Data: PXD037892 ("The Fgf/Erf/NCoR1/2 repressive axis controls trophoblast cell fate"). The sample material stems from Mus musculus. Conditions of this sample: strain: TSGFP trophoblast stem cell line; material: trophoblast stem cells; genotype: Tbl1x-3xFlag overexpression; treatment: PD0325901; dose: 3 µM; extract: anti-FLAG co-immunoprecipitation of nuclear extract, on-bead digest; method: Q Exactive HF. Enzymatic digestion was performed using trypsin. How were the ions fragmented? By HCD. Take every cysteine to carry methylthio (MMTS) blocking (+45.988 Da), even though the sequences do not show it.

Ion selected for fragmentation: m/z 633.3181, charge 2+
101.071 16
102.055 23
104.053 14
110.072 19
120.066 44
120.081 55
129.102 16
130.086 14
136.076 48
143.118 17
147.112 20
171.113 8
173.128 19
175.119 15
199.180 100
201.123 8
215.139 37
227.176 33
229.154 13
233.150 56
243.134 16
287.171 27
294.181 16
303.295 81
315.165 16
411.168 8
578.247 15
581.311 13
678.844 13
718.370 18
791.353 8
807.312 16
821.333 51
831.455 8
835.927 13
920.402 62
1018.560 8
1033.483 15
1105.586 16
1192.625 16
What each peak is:
120.066	y(1)+ +T
233.150	y(2)+ +I
243.134	b(2)+ +IE
578.247	b(5)+ +GYD
821.333	b(7)+ +DQ
920.402	b(8)+ +V
1033.483	b(9)+ +L
102.055	y(1)-H2O+
215.139	a(2)+
101.071	immonium Q
136.076	immonium Y
Putative peptide: IEGYDDQVLIT, probability 99%
Modified residues: none
Molecular formula: C56H88N12O21
Calculated mass: 1264.6187 Da
Explained intensity: 38%
Bond coverage: 6 of 10
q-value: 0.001
Source protein: F-actin-capping protein subunit alpha-1 (Capza1, P47753)
Taxon: Mus musculus
Order not shown by the fragments: I1-E2, G3-D5, D6-Q7